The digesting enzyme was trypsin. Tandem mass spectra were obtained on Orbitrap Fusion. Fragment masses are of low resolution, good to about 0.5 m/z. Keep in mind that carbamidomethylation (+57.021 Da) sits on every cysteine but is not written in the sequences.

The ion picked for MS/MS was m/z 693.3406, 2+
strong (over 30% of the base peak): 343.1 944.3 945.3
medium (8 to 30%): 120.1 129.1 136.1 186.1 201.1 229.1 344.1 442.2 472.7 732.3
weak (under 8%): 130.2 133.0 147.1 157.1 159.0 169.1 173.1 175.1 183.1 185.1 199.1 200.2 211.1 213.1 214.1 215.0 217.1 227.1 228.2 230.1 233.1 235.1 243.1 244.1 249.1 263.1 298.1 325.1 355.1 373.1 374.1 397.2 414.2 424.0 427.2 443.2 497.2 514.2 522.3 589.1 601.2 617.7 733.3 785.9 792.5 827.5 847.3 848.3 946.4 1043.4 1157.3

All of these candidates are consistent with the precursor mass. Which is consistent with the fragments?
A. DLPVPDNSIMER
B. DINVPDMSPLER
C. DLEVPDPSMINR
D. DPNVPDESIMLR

The answer is B.

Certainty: confident, 99%
Fragment assignments:
944.3 y8
343.1 b3
945.3 y8 iso1
201.1 a2
229.1 b2
732.3 y6
472.7 y8++
442.2 b4
175.1 y1
514.2 y4
414.2 a4
733.3 y6 iso1
601.2 y5
847.3 y7
1043.4 y9
497.2 y4-NH3
211.1 b2-H2O
157.1 y1-H2O
443.2 b4 iso1
325.1 b3-H2O